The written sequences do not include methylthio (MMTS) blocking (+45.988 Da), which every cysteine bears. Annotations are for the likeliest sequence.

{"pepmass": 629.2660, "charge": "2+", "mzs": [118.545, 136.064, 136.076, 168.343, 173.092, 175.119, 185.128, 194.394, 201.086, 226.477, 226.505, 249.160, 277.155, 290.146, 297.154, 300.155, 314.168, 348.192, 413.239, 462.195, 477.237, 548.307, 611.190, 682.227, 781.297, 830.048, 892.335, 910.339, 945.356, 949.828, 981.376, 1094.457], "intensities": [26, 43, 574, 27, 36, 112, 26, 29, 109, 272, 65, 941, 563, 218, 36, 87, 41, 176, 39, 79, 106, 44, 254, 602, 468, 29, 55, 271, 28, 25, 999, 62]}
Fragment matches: 175.12: y1; 290.15: y2; 462.20: y4; 611.19: y5; 682.23: y6; 781.30: y7; 910.34: y8; 981.38: y9; 1094.46: y10; 277.16: b2; 348.19: b3; 477.24: b4; 892.34: y8-H2O; 249.16: a2; 173.09: int(AE-CO); 185.13: int(LA); 201.09: int(AE); 300.16: int(AEV); 413.24: int(LAEV); 136.08: immonium Y
Proposed peptides:
1. YLAEVACGDDR, high
Modifications: only the fixed ones | Mass error: +0.7 ppm | Matched intensity: 90% | Bonds covered: 9 of 10 | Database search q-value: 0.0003

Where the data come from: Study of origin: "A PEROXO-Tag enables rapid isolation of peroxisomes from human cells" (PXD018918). Biological source: Homo sapiens. The sample: strain: HEK293T; material: whole-cell lysate; extract: none (whole-cell digest); pool: Control-PEROXO and HA-PEROXO cells combined, high pH fractionated. The proteins had been digested by trypsin. Data acquired on Q Exactive HF-X.